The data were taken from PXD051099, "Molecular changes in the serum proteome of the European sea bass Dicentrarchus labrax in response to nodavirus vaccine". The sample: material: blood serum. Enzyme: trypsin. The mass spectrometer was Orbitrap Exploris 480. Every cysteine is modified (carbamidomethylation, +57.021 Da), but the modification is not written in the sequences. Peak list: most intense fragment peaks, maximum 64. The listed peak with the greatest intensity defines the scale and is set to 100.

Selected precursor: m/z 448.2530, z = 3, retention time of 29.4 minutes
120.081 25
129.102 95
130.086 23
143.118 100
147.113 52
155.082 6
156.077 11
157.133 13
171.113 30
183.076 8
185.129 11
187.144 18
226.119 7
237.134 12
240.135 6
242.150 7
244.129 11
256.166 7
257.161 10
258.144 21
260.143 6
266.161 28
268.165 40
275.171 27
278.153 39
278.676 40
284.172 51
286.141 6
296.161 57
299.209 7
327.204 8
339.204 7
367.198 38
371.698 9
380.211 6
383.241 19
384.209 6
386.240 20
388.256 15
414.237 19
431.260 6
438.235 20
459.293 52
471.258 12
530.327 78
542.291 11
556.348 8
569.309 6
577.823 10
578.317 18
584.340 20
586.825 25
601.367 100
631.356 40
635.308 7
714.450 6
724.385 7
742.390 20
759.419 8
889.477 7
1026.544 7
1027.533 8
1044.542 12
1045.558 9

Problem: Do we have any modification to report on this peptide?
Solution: No.

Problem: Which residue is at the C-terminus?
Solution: Residue: lysine (K).

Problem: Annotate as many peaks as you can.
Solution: [(143.118, "a2"), (129.102, "y1-H2O"), (147.113, "y1"), (284.172, "y2"), (631.356, "y5"), (171.113, "b2"), (266.161, "y2-H2O"), (120.081, "immonium F"), (586.825, "y10^2"), (130.086, "y1-NH3"), (742.390, "y6-NH3"), (386.240, "a4"), (584.340, "b6"), (383.241, "y3"), (414.237, "b4"), (578.317, "y10-NH3^2"), (1044.542, "y9"), (471.258, "b5"), (577.823, "y10-H2O^2"), (371.698, "y6-NH3^2"), (759.419, "y6"), (556.348, "a6"), (1027.533, "y9-NH3"), (299.209, "b3"), (1026.544, "y9-H2O"), (286.141, "internal DGL"), (380.211, "y6^2")]

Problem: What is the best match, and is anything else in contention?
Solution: AVKDGLQTFVHK - 99%

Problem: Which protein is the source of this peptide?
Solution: N-acetylmuramoyl-L-alanine amidase (pglyrp2, A0A8P4G1N3), residues 301 to 312.